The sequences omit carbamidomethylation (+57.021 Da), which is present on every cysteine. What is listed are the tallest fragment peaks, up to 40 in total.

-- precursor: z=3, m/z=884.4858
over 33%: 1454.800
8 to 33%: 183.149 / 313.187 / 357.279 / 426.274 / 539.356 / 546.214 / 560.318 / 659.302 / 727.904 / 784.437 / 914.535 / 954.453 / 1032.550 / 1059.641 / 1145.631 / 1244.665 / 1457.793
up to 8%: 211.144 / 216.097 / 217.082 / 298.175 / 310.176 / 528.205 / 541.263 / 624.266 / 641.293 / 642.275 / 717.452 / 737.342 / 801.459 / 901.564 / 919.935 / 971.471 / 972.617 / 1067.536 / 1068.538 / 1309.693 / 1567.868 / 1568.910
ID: DTNNTLIQALIPISQDLQIHIYK
Confidence: 0.99
Elemental formula: C119H195N31O37; Calculated mass: 2650.4330 Da; Mass error: +1.0 ppm; Explained intensity: 76%; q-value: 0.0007; Order not shown by the fragments: D1-T2, N3-T5, I7-A9, P12-I13, S14-D16, Q18-I19, H20-I21, Y22-K23
Peak identities:
mz,ion
183.15,IP-CO internal
211.14,IP internal
216.10,TN internal
217.08,b2
298.18,PIS internal
310.18,y2
313.19,IQA internal
426.27,LIQA internal
528.21,b5-H2O
541.26,PISQD internal
546.21,b5
560.32,y4
641.29,b6-H2O
642.28,b6-NH3
659.30,b6
727.90,y12(2+)
784.44,y13(2+)
801.46,y6
914.54,y7
954.45,b9-NH3
971.47,b9
1067.54,b10-NH3
1068.54,b10-NH3 13C
1244.67,y10
1454.80,y12
1567.87,y13

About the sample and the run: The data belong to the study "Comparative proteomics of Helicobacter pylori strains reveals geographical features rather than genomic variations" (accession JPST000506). Recorded for this sample: organism: Helicobacter pylori. Proteins were digested with trypsin.